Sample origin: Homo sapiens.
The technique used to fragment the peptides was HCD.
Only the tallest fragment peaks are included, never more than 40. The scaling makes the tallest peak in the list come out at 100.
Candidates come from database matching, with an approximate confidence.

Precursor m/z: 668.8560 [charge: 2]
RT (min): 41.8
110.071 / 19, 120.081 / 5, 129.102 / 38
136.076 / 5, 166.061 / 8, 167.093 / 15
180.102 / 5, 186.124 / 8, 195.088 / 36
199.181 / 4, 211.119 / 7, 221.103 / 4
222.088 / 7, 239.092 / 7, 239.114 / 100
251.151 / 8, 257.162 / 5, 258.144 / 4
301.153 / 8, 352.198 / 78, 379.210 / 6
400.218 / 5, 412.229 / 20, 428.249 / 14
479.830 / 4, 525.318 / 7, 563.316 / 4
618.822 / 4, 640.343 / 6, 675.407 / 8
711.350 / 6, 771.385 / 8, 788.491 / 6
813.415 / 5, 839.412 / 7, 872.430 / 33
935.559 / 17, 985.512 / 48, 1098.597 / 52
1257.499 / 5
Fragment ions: 412.229 (y3+ +HQK), 525.318 (y4+ +L), 640.343 (y5+ +D), 771.385 (y6+ +M), 872.430 (y7+ +T), 985.512 (y8+ +I), 1098.597 (y9+ +L), 239.114 (b2+ +TH), 352.198 (b3+ +L), 129.102 (y1-H2O+), 257.162 (y2-H2O+), 258.144 (y2-NH3+), 221.103 (b2-H2O+), 211.119 (a2+), 251.151 (internal-HL), 379.210 (internal-LHQ), 110.071 (imm. H)
Peptide matches:
  THLITMDLHQK - weak, 50%
  THIITMDLHQK - weak, 50%